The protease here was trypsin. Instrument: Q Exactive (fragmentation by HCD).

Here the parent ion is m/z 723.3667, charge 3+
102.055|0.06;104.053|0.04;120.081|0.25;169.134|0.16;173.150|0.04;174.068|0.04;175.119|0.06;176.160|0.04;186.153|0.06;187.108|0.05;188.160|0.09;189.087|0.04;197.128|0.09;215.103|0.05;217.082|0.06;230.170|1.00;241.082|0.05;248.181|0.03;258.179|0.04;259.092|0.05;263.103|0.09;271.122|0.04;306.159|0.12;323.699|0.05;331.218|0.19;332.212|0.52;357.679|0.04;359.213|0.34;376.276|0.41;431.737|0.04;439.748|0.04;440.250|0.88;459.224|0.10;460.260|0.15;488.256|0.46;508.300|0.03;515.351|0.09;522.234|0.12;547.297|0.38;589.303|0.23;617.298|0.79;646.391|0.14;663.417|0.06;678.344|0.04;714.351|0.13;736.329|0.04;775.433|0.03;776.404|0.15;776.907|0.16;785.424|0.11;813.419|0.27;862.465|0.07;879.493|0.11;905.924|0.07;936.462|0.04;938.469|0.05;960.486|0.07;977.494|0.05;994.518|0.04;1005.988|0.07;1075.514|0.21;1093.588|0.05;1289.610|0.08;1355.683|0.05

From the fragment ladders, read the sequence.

Precursor neutral mass is 2167.078 Da (m/z 723.3667, charge state 3+).

y series read C-terminus first; origin at water plus a proton (19.018):
y1 376.276: +357.258 = K(+229.16)
y3 663.417: +287.141 = a gap, perhaps M + R, or T + W
y5 879.493: +216.076 = a gap, perhaps D + T, or E + S
y6 994.518: +115.025 = D
y7 1093.588: +99.070 = V
y9 1355.683: +262.095 = a gap, perhaps D + F, or M + M
Last y -> MH+ (whole peptide): 812.40 = a gap of unknown composition

b ladder from the N-terminus, baseline proton = 1.007:
b1 359.213: +358.206 = E with the terminal +229.16
b2 488.256: +129.043 = E
b3 617.298: +129.042 = E
b4 714.351: +97.053 = P
b5 813.419: +99.068 = V
b6 960.486: +147.067 = F
b7 1075.514: +115.028 = D
b9 1289.610: +214.096 = a gap, perhaps D + V

These singly charged ions give only part of the sequence: [TMT6plex]-EEEPVFDVD<gap 216.076><gap 287.141>K[TMT6plex].

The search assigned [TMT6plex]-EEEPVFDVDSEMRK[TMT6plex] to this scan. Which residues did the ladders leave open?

Gap 216.076 -> SE (216.075)
Gap 287.141 -> MR (287.142)
Its calculated mass is 2167.087 Da, and the precursor gives 2167.078.

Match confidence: strong, 90%
Peak annotations: 230.170 (tag ion), 440.250 (y5^2), 617.298 (b3), 332.212 (y3^2), 488.256 (b2), 376.276 (y1), 547.297 (y7^2), 359.213 (b1), 813.419 (b5), 120.081 (imm. F), 589.303 (a3), 1075.514 (b7), 331.218 (a1), 776.907 (y11^2 13C), 169.134 (int PV-CO), 460.260 (a2), 776.404 (y11^2), 646.391 (y3-NH3), 714.351 (b4), 879.493 (y5), 785.424 (a5), 459.224 (int PVFD), 197.128 (int PV), 263.103 (int FD), 515.351 (y2-NH3), 1289.610 (b9), 960.486 (b6), 862.465 (y5-NH3), 217.082 (int SE), 663.417 (y3), 102.055 (imm. E), 977.494 (y6-NH3), 215.103 (int DV), 241.082 (int EE-H2O), 259.092 (int EE), 1093.588 (y7), 323.699 (y3-NH3^2), 1355.683 (y9), 187.108 (int DV-CO), 189.087 (int SE-CO), 994.518 (y6), 258.179 (y2-NH3^2), 431.737 (y5-NH3^2), 678.344 (y9^2), 104.053 (imm. M), 775.433 (y4-NH3)